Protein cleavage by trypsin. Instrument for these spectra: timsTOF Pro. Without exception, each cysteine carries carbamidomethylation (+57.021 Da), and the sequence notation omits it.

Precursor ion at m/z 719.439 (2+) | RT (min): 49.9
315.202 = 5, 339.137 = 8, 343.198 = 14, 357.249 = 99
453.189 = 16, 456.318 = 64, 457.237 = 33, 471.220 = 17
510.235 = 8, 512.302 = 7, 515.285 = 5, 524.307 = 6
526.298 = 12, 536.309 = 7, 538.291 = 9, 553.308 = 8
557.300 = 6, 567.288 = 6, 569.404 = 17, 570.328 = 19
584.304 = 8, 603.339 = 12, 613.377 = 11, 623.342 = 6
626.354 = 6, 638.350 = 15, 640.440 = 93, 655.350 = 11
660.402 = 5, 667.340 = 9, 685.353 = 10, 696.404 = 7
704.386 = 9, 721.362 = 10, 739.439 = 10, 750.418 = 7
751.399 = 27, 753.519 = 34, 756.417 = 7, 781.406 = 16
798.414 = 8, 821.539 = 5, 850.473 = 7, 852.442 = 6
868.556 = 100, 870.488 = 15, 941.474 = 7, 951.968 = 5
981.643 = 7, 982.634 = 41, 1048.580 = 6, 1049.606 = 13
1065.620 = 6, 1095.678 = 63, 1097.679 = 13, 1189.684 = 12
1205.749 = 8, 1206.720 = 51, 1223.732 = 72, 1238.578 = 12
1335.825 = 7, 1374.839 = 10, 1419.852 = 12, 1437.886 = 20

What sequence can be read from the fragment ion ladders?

With a charge of 2+, the precursor at m/z 719.439 amounts to 1436.863 Da as a neutral molecule.

Series: y; read from: C-terminus; start: water plus a proton (19.018):
y? 357.249: +338.231 = residues not identified by this step
y? 456.318: +99.069 = V
y? 569.404: +113.086 = L/I
y? 640.440: +71.036 = A
y? 753.519: +113.079 = L/I
y? 868.556: +115.037 = D
y? 981.643: +113.087 = L/I
y? 1095.678: +114.035 = N
y? 1223.732: +128.054 = Q
Going from the last y ion to the whole peptide (MH+): 214.14 = tentatively L/I + T, order unknown

b series, N-terminal end first, starting from the mass of a proton (1.007):
b? 343.198: +342.191 = tentatively R + W, order unknown
b? 457.237: +114.039 = N
b? 570.328: +113.091 = L/I
b? 685.353: +115.025 = D

Result: (214.14 Da)QNLDLALV(338.231 Da), incomplete where a mass is shown. Read L as L or I.

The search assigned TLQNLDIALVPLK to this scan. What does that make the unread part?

TL weighs 214.132, for the gap of 214.14.
PLK weighs 338.232, for the gap of 338.231.
The whole peptide comes to 1436.860 Da, against 1436.863 measured.

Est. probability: 99%
Ion assignments:
- a(3), 315.202
- b(3), 343.198
- y(3), 357.249
- y(4), 456.318
- b(4), 457.237
- internal QNLD, 471.220
- b(5)-NH3, 553.308
- y(5), 569.404
- b(5), 570.328
- y(6), 640.440
- y(12)-NH3++, 660.402
- b(6)-H2O, 667.340
- b(6), 685.353
- y(7), 753.519
- b(7)-NH3, 781.406
- b(8)-NH3, 852.442
- y(8), 868.556
- y(9), 981.643
- y(10), 1095.678
- y(11)-H2O, 1205.749
- y(11)-NH3, 1206.720
- y(11), 1223.732